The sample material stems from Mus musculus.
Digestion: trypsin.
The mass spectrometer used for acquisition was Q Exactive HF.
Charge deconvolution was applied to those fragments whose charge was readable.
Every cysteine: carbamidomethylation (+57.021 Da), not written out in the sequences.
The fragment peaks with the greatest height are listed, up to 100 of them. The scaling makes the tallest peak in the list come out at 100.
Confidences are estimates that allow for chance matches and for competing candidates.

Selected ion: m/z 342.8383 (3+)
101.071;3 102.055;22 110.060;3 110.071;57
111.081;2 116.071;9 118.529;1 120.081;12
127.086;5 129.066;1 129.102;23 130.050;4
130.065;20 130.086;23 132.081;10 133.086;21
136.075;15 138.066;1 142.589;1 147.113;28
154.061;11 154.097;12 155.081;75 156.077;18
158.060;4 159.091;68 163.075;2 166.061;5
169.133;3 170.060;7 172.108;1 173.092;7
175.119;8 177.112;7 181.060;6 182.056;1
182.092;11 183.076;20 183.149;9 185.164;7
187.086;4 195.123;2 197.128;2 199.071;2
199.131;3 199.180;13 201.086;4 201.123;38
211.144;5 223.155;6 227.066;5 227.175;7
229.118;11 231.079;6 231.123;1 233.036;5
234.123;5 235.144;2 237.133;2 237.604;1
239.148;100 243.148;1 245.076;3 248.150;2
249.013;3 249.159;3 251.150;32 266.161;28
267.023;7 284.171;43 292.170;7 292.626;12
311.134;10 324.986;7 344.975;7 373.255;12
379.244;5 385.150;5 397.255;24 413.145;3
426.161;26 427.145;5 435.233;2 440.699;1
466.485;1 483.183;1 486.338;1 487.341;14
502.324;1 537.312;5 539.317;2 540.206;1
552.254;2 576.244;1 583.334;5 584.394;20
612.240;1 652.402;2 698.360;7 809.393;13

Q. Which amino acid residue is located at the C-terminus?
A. K = lysine.

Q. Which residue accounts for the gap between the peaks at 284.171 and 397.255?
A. The peaks are 113.084 apart, matching leucine or isoleucine (L/I) with residue mass 113.084.

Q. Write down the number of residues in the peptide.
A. Peptide length = 8 residues.

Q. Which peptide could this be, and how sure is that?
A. QAEDWLHK
Chance of being right: 0.99
Other possibilities: nothing close

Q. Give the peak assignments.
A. {"101.071": "a1", "102.055": "imm. E", "110.071": "imm. H", "129.102": "y1-H2O", "130.086": "y1-NH3", "142.589": "y2^2+", "147.113": "y1", "159.091": "imm. W", "172.108": "a2", "182.092": "b2-H2O", "183.076": "b2-NH3", "199.131": "y3^2+", "266.161": "y2-H2O", "284.171": "y2", "292.170": "y4^2+", "311.134": "b3-H2O", "379.244": "y3-H2O", "397.255": "y3", "426.161": "b4-H2O", "427.145": "b4-NH3", "440.699": "b7^2+", "552.254": "int DWLH", "583.334": "y4", "612.240": "b5-H2O", "698.360": "y5", "809.393": "y6-H2O"}

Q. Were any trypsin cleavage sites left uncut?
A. Count: 0.

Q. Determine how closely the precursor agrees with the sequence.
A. Error 0.0 ppm vs. calculated m/z 342.8383.

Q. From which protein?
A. Elongation factor Ts, mitochondrial (Tsfm, Q9CZR8), residues 76 to 83.

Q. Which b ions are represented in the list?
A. b7.